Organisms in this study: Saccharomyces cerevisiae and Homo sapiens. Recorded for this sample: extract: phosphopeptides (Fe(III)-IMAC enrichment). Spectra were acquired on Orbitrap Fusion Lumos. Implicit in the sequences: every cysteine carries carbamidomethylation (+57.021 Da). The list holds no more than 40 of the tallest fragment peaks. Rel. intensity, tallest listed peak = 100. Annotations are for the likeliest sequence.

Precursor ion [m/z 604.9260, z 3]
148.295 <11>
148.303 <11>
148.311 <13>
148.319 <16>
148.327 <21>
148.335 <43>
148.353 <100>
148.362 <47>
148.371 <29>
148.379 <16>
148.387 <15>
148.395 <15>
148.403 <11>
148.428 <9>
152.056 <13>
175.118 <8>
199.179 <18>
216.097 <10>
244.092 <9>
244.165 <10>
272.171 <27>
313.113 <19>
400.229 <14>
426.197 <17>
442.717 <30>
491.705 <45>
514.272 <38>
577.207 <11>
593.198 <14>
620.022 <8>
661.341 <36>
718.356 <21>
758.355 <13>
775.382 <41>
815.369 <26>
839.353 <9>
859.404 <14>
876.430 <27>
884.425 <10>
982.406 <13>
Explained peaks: 175.118 = y1 +R, 272.171 = y2 +P, 400.229 = y3 +Q, 514.272 = y4 +N, 661.341 = y5 +F, 775.382 = y6 +N, 876.430 = y7 +T, 244.092 = b2 +NE, 758.355 = y6-NH3, 859.404 = y7-NH3, 313.113 = b3-H3PO4, 426.197 = b4-H3PO4, 593.198 = b5-H2O, 839.353 = b7-H3PO4, 216.097 = a2
Putative peptide: NES[Phospho]ISYYTNFNQPR
Estimated probability: 0.85
Alternative assignments: NESIS[Phospho]YYTNFNQPR, 0.10
The site of the modification is ambiguous.
Precursor error: +2.5 ppm